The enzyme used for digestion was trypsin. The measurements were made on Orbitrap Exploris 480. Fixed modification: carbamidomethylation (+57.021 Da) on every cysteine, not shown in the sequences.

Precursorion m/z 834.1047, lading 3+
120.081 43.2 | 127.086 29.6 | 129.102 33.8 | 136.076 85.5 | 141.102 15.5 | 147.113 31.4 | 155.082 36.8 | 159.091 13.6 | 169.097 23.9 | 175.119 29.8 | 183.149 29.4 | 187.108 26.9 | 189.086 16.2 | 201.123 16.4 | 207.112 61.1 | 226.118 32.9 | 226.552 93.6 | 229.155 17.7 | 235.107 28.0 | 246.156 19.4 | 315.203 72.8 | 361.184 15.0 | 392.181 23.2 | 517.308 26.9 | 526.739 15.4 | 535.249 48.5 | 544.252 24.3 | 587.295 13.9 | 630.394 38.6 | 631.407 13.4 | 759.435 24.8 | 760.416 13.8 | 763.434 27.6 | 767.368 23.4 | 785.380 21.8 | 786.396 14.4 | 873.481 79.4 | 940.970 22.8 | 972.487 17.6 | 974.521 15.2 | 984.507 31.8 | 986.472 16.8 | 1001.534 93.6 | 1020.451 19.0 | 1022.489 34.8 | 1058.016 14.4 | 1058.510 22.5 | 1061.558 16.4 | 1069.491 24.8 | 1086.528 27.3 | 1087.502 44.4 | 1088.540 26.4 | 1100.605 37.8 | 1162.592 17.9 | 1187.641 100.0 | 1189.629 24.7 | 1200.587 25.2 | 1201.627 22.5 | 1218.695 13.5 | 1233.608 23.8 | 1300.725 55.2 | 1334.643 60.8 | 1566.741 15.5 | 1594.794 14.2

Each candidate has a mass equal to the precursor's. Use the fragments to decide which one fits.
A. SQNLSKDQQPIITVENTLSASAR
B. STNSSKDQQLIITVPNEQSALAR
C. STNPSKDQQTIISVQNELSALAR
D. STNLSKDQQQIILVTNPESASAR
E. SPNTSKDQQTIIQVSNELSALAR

C: STNPSKDQQTIISVQNELSALAR. b and y ions matched: 2 for A, 4 for B, 14 for C, 3 for D and 12 for E.

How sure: 99%
Fragment annotation: 175.119 y1, 189.086 b2, 246.156 y2, 517.308 y5, 535.249 b10-18(2+), 544.252 b10(2+), 630.394 y6, 759.435 y7, 873.481 y8, 984.507 y9-17, 1001.534 y9, 1069.491 b10-18, 1087.502 b10, 1100.605 y10, 1187.641 y11, 1200.587 b11, 1300.725 y12